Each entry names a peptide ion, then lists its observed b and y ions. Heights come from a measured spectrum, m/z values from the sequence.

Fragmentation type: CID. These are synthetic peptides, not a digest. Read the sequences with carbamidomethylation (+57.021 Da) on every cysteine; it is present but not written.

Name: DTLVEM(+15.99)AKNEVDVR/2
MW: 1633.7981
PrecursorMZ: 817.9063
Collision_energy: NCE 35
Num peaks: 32
274.19 85 y2
330.17 11 b3
389.21 11 y3
429.23 11 b4
430.24 4 y7^2+
488.28 13 y4
509.75 2 b9^2+
539.27 9 y9^2+
558.28 11 b5
574.27 4 b10^2+
603.79 11 y10^2+
617.33 13 y5
623.80 4 b11^2+
653.33 19 y11^2+
681.32 4 b12^2+
705.31 15 b6
709.87 13 y12^2+
730.85 13 b13^2+
731.37 64 y6
760.39 45 y13^2+
776.35 15 b7
859.46 26 y7
904.44 6 b8
930.50 26 y8
1018.49 6 b9
1077.54 15 y9
1147.53 11 b10
1206.58 28 y10
1246.60 13 b11
1305.65 4 y11
1361.63 100 b12
1460.69 6 b13

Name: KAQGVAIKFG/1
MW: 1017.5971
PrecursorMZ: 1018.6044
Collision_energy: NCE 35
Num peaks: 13
328.20 3 b3
351.20 2 y3
464.29 1 y4
484.29 18 b5
535.32 2 y5
555.32 22 b6
634.39 2 y6
668.41 100 b7
691.41 8 y7
796.50 85 b8
819.47 5 y8
890.51 18 y9
943.57 85 b9

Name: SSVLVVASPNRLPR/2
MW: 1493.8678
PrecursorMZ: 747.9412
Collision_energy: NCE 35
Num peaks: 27
272.17 34 y2
274.14 52 b3
385.26 38 y3
387.22 83 b4
455.76 34 y8^2+
486.29 66 b5
505.30 38 y9^2+
541.36 21 y4
554.83 62 y10^2+
555.82 7 b11^2+
585.36 21 b6
611.37 62 y11^2+
612.36 10 b12^2+
655.40 24 y5
656.40 17 b7
660.91 34 y12^2+
704.43 28 y13^2+
752.45 14 y6
839.48 72 y7
840.48 17 b9
910.52 93 y8
1009.59 100 y9
1108.66 41 y10
1110.63 72 b11
1221.74 28 y11
1223.71 97 b12
1320.76 45 b13

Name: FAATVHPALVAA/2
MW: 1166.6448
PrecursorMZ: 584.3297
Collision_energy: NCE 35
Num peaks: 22
219.11 4 b2
260.16 4 y3
290.15 2 b3
373.24 2 y4
391.20 2 b4
398.21 2 b8^2+
454.75 2 b9^2+
475.28 3 y10^2+
490.27 11 b5
504.29 24 b10^2+
510.80 1 y11^2+
539.81 100 b11^2+
541.33 6 y6
627.32 4 b6
678.39 6 y7
777.46 4 y8
795.41 2 b8
878.51 10 y9
908.50 16 b9
949.55 10 y10
1007.57 59 b10
1078.60 1 b11